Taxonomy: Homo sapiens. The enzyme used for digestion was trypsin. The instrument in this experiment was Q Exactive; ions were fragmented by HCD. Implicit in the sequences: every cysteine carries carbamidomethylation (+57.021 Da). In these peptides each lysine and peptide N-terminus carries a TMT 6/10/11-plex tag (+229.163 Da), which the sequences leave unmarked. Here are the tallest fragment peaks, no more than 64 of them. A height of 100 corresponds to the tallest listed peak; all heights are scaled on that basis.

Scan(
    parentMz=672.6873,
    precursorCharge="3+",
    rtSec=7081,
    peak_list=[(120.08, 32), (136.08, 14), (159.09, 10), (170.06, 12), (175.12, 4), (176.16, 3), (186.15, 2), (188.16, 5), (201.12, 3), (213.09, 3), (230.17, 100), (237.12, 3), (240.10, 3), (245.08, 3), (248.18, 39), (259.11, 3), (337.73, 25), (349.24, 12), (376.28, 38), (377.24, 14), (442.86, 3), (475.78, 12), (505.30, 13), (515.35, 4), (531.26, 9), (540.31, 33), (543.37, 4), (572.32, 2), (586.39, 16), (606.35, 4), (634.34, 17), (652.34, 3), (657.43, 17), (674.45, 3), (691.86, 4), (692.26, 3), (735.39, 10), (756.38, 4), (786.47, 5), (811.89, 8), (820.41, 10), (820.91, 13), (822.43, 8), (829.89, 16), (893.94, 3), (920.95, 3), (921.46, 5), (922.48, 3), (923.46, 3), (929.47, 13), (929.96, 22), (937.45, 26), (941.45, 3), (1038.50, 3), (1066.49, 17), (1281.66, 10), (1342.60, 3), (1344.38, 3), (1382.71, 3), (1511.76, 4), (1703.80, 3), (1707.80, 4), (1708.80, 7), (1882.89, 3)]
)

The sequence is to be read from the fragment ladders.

In neutral form, the 3+ precursor at m/z 672.6873 has a mass of 2015.040 Da.

Take water plus a proton (19.018) as the start and read the y series from the C-terminus:
y1 376.28: +357.26 = K(+229.16)
y ion 674.45: +298.17 = an unassigned stretch
y ion 1281.66: +607.21 = an unassigned stretch
y ion 1382.71: +101.05 = T
y ion 1511.76: +129.05 = E
Interval from the last y ion to the full peptide (MH+): 504.29 = a gap (could be F + Q, after taking off the terminal +229.16, in either order)

Stepping through the b ions from the N-terminus, beginning from a proton (1.007):
b1 377.24: +376.23 = F with the terminal +229.16
b2 505.30: +128.06 = Q
b3 634.34: +129.04 = E
b4 735.39: +101.05 = T
b5 822.43: +87.04 = S
b6 937.45: +115.02 = D
b7 1066.49: +129.04 = E
b9 1342.60: +276.11 = a gap (could be E + F, in either order)

These singly charged ions give only part of the sequence: FQETSDE{276.11}{298.17}K.

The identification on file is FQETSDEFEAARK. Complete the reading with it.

FE weighs 276.111, for the gap of 276.11.
AAR weighs 298.175, for the gap of 298.17.
Whole peptide: calculated 2015.037 Da, measured 2015.040.

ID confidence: 99%
Interpreted peaks:
376.28 → y1
674.45 → y4
337.73 → y4²⁺
475.78 → y6²⁺
540.31 → y7²⁺
1281.66 → y9
1382.71 → y10
691.86 → y10²⁺
1511.76 → y11
756.38 → y11²⁺
820.41 → y12²⁺
377.24 → b1
505.30 → b2
634.34 → b3
735.39 → b4
822.43 → b5
937.45 → b6
1066.49 → b7
1342.60 → b9
515.35 → y2-NH3
586.39 → y3-NH3
657.43 → y4-NH3
786.47 → y5-NH3
811.89 → b12-H2O²⁺
349.24 → a1
606.35 → a3
1038.50 → a7
245.08 → DE internal
120.08 → imm(F)
230.17 → intact tag
820.91 → y12²⁺ isotope